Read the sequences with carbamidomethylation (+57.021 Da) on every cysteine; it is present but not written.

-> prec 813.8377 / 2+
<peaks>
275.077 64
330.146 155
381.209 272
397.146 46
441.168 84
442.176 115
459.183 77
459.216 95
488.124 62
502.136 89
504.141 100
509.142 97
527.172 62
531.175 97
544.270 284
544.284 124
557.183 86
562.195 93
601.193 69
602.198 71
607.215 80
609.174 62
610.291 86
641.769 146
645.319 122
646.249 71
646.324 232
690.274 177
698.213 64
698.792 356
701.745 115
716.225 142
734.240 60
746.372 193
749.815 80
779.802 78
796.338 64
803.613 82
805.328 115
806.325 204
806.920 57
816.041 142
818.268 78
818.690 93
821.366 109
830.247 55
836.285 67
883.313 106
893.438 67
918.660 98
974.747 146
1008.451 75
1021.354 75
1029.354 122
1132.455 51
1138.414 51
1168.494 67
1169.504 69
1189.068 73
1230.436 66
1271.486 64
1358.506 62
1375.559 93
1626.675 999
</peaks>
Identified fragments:
381.209,y3
544.270,y4
645.319,y5
746.372,y6
893.438,y7
1008.451,y8
1168.494,y9
641.769,y10++
698.792,y11++
459.183,b4
734.240,b6
690.274,y11-NH3++
441.168,b4-H2O
601.193,b5-H2O
602.198,b5-NH3
716.225,b6-H2O
805.328,parent-NH3++
1626.675,parent
1169.504,y9 13C
Proposed peptide: ETNNCDFTTYFSK
Estimated confidence: 0.99
Also possible: none
Chemical formula: C70H99N17O26S; Calculated monoisotopic mass: 1625.6668 Da; Observed mass: 1625.661 Da; Order taken from the database: E1-T2, F11-K13

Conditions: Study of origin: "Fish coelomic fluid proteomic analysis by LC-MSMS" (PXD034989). Protease used: trypsin. Which instrument? timsTOF Pro.